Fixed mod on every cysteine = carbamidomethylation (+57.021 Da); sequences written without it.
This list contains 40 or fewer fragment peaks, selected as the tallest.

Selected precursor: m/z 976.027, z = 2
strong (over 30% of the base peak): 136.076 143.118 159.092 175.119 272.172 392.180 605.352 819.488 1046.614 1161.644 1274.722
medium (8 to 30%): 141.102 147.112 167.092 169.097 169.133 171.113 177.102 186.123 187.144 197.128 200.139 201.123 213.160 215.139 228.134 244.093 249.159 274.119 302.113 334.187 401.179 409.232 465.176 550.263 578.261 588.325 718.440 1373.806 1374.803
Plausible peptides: {"LYDWVLDNITIPVHPR": 0.99}
PTMs: none
Molecular formula: C92H139N23O24
Monoisotopic mass: 1950.0363 Da
Matched intensity: 82%
Bonds covered: 11 of 15
Protein: Glutamine--tRNA ligase (glnS, Q8X9H8)
Organism: Escherichia coli
Residues the ladder does not order: L1-D3, N8-I9, P12-V13
Assigned peaks: y1 = 175.119 | y2 = 272.172 | y3 = 409.232 | y5 = 605.352 | y6 = 718.440 | y7 = 819.488 | y9 = 1046.614 | y10 = 1161.644 | y11 = 1274.722 | y12 = 1373.806 | b3 = 392.180 | b4 = 578.261 | y5-NH3 = 588.325 | a2 = 249.159 | a4 = 550.263 | int PV-CO = 169.133 | int IT-CO = 187.144 | int PV = 197.128 | int NI-CO = 200.139 | int VL = 213.160 | int IT = 215.139 | int NI = 228.134 | int DW-CO = 274.119 | int DW = 302.113 | int PVH = 334.187 | int DWV = 401.179 | int YDW = 465.176 | imm. Y = 136.076 | imm. W = 159.092 | y12 M+1 = 1374.803

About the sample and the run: The biological source of the sample is Escherichia coli. Proteins were proteolysed with trypsin. Mass spectrometer: Q Exactive. Fragmentation method: HCD.